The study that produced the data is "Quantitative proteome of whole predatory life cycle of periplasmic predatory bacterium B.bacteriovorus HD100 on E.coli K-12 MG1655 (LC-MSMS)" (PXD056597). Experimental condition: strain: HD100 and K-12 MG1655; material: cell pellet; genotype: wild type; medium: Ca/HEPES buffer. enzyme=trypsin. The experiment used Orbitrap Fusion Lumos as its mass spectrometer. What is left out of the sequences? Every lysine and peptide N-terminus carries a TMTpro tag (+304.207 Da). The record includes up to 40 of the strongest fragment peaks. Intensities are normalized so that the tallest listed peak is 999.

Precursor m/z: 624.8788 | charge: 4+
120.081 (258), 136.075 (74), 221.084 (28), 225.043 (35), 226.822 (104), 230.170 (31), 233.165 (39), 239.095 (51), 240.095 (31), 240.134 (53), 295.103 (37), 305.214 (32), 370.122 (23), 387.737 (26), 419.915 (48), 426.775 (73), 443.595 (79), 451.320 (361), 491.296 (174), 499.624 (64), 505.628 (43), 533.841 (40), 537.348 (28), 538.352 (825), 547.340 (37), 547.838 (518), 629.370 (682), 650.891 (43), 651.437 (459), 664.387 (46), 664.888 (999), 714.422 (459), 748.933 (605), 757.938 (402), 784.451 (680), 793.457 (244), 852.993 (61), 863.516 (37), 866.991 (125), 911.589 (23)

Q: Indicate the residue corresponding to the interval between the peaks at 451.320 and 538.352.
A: Gap of 87.032 observed, consistent with residue mass 87.032 for serine (S).

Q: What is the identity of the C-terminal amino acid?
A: K, that is, lysine.

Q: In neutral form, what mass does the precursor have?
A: 2495.486 Da, the result of (m/z minus 1.00728) times 4.

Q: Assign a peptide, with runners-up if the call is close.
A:
  KDEIYAVSAFILSK (prob. 99%)

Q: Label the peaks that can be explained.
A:
  451.32 y1
  538.35 y2
  651.44 y3
  911.59 y5
  426.78 b2^2
  491.30 b3^2
  547.84 b4^2
  629.37 b5^2
  664.89 b6^2
  714.42 b7^2
  757.94 b8^2
  793.46 b9^2
  866.99 b10^2
  748.93 b8-H2O^2
  784.45 b9-H2O^2
  120.08 F immonium
  136.08 Y immonium
  305.21 tag ion

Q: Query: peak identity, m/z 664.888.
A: Ion: b6^2. m/z: 664.888. Corresponds to the first 6 residues (KDEIYA), charge 2+.

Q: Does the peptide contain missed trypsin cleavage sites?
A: The peptide has 1, after K1.